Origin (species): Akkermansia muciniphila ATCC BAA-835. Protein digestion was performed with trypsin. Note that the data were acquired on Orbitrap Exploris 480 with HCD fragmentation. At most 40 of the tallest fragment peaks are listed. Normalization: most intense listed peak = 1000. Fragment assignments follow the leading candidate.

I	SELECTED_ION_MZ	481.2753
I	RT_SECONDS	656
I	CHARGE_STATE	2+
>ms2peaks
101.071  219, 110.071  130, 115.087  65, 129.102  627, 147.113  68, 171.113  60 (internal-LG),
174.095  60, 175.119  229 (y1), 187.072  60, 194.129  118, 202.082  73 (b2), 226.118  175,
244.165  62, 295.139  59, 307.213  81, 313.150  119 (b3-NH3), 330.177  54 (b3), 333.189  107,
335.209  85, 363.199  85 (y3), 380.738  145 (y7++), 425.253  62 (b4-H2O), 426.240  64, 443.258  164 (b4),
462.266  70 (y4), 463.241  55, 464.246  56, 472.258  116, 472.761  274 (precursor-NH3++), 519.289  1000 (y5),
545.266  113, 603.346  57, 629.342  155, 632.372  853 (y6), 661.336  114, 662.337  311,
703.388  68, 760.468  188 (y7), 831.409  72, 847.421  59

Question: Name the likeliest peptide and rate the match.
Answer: SNKLGVSTR (almost certain)

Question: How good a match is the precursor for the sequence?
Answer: We calculate m/z 481.2749, so the error is +0.8 ppm.

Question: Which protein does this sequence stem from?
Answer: Large ribosomal subunit protein uL16 (rplP, B2UMT2), residues 123 to 131.

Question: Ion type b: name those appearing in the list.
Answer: b2, b3 and b4.

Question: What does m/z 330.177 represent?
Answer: The ion b3 gives the peak at m/z 330.177; it corresponds to the first 3 residues (SNK), charge 1+.